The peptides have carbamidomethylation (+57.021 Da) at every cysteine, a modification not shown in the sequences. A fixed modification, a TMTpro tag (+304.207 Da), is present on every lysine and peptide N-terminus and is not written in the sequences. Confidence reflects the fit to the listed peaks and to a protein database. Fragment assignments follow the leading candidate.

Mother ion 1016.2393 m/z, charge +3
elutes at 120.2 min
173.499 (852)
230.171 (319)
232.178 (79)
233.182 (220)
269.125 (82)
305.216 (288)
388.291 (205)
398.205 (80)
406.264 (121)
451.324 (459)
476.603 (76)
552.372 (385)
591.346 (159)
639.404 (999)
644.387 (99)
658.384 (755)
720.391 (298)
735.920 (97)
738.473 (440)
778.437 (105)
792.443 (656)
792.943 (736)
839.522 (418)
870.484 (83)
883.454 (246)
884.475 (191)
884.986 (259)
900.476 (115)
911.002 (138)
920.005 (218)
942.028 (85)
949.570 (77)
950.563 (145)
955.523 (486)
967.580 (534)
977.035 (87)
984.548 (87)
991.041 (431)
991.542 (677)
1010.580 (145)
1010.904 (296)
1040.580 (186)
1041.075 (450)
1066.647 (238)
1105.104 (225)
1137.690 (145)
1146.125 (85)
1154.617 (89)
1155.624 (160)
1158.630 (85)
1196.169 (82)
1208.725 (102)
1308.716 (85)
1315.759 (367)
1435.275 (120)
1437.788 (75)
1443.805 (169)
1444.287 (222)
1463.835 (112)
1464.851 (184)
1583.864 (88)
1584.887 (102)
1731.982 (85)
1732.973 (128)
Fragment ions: y1 (451.324), y2 (552.372), y3 (639.404), y4 (738.473), y5 (839.522), y6 (967.580), y7 (1066.647), y8 (1137.690), y9 (1208.725), y15 (1731.982), b1 (406.264), b3 (591.346), b4 (720.391), b5 (883.454), b6 (1315.759), b6^2 (658.384), b9^2 (792.443), b12^2 (920.005), b13^2 (955.523), b14^2 (991.041), b15^2 (1040.580), y6-H2O (949.570), y6-NH3 (950.563), b12-H2O^2 (911.002), b17-H2O^2 (1146.125), internal-PGN (269.125), internal-PSAAA (398.205), cleaved tag (305.216), b9^2+i (792.943), b14^2+i (991.542), b15^2+i (1041.075), y15+i (1732.973)
Candidates, best first:
* TGQEYKPGNPSAAAVQTVSTK, 99%
Calculated mass: 3045.6916 Da | Precursor error: +1.5 ppm | Protein's organism: Mus musculus | Neutral mass: 3045.696 Da | Stretches of unproven order: G2-Q3, P7-N9, P10-A12

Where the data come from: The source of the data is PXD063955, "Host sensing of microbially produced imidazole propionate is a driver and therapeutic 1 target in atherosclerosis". The sample under study is from Mus musculus. Proteins were cut into peptides with trypsin. Fragmentation was carried out by HCD, with Orbitrap Fusion as the instrument.